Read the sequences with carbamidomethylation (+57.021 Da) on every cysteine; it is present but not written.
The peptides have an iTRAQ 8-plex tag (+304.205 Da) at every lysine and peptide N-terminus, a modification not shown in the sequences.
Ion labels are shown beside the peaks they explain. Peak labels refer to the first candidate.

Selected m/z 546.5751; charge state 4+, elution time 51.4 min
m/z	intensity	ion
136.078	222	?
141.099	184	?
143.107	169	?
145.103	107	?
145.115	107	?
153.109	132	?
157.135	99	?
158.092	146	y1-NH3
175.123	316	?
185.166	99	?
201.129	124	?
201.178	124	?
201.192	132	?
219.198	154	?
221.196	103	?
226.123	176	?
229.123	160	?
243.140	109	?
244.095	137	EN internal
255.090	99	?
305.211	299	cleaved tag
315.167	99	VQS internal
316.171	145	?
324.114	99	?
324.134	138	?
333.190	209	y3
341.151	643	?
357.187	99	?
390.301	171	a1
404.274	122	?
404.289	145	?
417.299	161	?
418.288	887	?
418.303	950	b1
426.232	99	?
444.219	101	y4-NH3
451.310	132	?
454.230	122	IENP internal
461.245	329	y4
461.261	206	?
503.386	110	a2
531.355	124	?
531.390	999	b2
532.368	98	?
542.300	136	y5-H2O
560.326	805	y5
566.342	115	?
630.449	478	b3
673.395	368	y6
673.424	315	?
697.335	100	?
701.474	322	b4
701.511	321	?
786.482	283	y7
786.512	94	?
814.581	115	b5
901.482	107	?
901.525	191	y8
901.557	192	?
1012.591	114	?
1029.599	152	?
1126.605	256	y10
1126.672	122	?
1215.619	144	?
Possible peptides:
1. IIVAIENPQDIIVQSAR, firm
Matched intensity: 47% | Bond coverage: 12 of 16 | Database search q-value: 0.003 | Residues whose order the peaks leave open: E6-N7, P8-Q9, S15-R17

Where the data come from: Organism(s): Arachis hypogaea. The protein sample was treated with trypsin for digestion. Data were collected on TripleTOF 5600.